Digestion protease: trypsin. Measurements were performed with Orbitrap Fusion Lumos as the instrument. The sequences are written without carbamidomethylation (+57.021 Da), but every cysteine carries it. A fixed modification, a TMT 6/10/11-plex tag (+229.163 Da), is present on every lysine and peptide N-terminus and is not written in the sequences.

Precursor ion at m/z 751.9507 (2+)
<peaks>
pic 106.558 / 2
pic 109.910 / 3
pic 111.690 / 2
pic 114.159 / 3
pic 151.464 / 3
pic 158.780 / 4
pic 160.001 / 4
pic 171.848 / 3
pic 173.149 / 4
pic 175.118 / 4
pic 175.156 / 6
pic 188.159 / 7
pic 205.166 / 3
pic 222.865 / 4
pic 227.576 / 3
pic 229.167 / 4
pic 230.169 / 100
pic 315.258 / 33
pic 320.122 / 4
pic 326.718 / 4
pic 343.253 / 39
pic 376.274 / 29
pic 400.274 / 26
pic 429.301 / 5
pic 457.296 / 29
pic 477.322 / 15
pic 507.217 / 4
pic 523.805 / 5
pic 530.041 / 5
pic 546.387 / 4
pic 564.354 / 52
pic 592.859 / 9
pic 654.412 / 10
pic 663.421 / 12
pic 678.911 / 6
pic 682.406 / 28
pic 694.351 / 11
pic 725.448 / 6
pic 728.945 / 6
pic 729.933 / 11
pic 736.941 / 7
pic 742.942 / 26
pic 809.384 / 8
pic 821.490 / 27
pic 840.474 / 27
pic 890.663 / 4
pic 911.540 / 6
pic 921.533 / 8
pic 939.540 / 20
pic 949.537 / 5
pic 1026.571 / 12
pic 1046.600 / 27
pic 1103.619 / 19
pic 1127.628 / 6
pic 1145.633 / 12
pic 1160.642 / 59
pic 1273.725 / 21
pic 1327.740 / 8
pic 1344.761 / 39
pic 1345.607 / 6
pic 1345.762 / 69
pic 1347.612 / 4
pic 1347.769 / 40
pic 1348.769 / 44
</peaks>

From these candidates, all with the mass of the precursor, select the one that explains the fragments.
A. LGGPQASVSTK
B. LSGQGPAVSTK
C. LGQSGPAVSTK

A, sequence LGGPQASVSTK. Matched fragment ions of the b and y series: 17 for A, 10 for B and 12 for C.

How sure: 0.99
Fragment matches: 230.169 is intact tag | 1160.642 is y10 | 564.354 is y3 | 343.253 is b1 | 315.258 is a1 | 376.274 is y1 | 457.296 is b3 | 682.406 is b5 | 1046.600 is y8 | 821.490 is y6 | 840.474 is b7 | 742.942 is p-H2O²⁺ | 400.274 is b2 | 939.540 is b8 | 1103.619 is y9 | 477.322 is y2 | 1026.571 is b9 | 663.421 is y4 | 654.412 is a5 | 921.533 is b8-H2O | 1127.628 is b10 | 429.301 is a3 | 523.805 is y8²⁺